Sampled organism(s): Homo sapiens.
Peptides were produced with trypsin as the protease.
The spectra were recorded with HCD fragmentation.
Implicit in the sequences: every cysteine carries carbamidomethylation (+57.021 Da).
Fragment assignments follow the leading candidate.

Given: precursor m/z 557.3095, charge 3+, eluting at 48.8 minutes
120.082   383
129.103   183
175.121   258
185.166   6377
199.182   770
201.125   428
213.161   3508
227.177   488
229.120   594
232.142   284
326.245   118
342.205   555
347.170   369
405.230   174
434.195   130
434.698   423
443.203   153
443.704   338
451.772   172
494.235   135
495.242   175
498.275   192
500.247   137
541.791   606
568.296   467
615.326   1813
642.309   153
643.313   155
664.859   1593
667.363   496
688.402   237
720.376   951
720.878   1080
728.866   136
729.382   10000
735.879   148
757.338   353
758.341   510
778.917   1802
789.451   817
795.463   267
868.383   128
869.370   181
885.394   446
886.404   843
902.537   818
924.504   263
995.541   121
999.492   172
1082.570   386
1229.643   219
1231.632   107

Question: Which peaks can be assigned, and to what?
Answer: y1 at 175.121; y3 at 405.230; y4 at 568.296; y5 at 667.363; y6 at 795.463; y7 at 924.504; y8 at 995.541; y8(2+) at 498.275; y9 at 1082.570; y9(2+) at 541.791; y10 at 1229.643; y10(2+) at 615.326; y11(2+) at 664.859; y12(2+) at 729.382; y13(2+) at 778.917; b2 at 213.161; b3 at 342.205; y12-18(2+) at 720.376; a2 at 185.166; internal-VE-28 at 201.125; internal-VE at 229.120; F immonium at 120.082; y12-18(2+) M+1 at 720.878

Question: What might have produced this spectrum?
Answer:
- LVEVFSAEKVYMVR - very high

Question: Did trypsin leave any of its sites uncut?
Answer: 1, after K9.